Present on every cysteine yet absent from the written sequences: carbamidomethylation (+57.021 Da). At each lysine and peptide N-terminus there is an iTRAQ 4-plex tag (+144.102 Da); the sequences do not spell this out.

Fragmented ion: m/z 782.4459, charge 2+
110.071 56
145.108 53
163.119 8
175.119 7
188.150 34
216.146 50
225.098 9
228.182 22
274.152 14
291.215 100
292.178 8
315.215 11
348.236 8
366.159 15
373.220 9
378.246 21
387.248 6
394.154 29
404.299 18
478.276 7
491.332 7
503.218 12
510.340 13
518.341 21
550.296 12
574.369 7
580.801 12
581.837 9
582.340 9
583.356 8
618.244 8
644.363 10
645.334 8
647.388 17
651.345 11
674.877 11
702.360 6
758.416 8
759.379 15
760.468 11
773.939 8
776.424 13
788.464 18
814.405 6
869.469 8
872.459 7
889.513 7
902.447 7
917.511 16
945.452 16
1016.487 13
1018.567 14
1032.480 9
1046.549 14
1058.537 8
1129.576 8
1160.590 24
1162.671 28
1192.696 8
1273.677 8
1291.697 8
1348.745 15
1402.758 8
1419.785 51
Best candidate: AWGGKEENLK
Est. probability: 99%
Next best: nothing close
Modified residues: only the fixed ones
Calculated mass: 1562.8782 Da
Precursor error: -0.6 ppm
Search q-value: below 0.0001
Taxon: Mus musculus
Observed mass: 1562.877 Da
Order not shown by the fragments: G3-K5
Assigned peaks: 291.22 -> y1+, 404.30 -> y2+, 518.34 -> y3+, 647.39 -> y4+, 776.42 -> y5+, 1162.67 -> y8+, 581.84 -> y8++, 1348.75 -> y9+, 674.88 -> y9++, 216.15 -> b1+, 788.46 -> b5+, 917.51 -> b6+, 1046.55 -> b7+, 1160.59 -> b8+, 580.80 -> b8++, 1273.68 -> b9+, 758.42 -> y5-H2O+, 188.15 -> a1+, 760.47 -> a5+, 889.51 -> a6+, 773.94 -> prec-NH3++, 387.25 -> int. GGK, 645.33 -> int. KEEN, 145.11 -> whole tag, 582.34 -> y8++ isotope

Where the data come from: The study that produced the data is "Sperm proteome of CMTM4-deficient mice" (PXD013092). Taxon: Mus musculus. The enzyme used for digestion was trypsin. The instrument was Q Exactive.